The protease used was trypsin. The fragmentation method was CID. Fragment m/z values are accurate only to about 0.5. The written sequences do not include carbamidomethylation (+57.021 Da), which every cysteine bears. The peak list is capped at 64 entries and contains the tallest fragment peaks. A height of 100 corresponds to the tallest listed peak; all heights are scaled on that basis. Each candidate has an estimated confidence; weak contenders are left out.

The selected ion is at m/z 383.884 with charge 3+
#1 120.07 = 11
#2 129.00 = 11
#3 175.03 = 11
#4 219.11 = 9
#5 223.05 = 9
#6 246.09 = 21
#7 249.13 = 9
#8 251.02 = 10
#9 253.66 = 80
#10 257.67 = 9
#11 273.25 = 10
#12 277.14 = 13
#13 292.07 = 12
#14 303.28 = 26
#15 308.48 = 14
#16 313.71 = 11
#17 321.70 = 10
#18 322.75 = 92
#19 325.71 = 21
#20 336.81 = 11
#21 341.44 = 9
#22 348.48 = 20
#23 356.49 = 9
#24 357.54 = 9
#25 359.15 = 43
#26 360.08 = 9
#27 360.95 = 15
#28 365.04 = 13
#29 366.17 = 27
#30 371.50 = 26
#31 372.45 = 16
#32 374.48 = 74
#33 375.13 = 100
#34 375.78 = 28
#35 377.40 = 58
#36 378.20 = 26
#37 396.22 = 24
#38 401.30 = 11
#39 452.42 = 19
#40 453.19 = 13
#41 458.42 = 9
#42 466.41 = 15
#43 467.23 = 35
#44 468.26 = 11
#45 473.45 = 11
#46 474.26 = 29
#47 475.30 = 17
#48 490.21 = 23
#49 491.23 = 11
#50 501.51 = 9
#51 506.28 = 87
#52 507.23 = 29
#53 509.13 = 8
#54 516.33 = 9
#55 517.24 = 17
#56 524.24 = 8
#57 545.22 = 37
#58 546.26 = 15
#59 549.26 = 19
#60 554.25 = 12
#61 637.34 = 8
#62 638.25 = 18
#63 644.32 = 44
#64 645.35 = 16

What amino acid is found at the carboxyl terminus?
Arginine, i.e. R.

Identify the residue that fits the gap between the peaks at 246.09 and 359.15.
Peak-to-peak difference 113.06; matches leucine or isoleucine (L/I), residue mass 113.08.

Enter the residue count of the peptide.
A total of 12 residues.

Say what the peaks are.
175.03  y1
246.09  y2
359.15  y3
506.28  y4
253.66  y4++
545.22  b7
644.32  b8
322.75  b8++
396.22  b9++
273.25  b7++ or b3
120.07  F immonium
360.08  y3 13C
507.23  y4 13C
546.26  b7 13C
645.35  b8 13C

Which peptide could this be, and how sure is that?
{"KGSGGSAVFIAR": "99%"}

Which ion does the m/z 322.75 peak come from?
m/z: 322.75 | Ion: b8++ | Description: the first 8 residues (KGSGGSAV), charge 2+

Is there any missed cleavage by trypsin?
Missed sites: 1, after K1.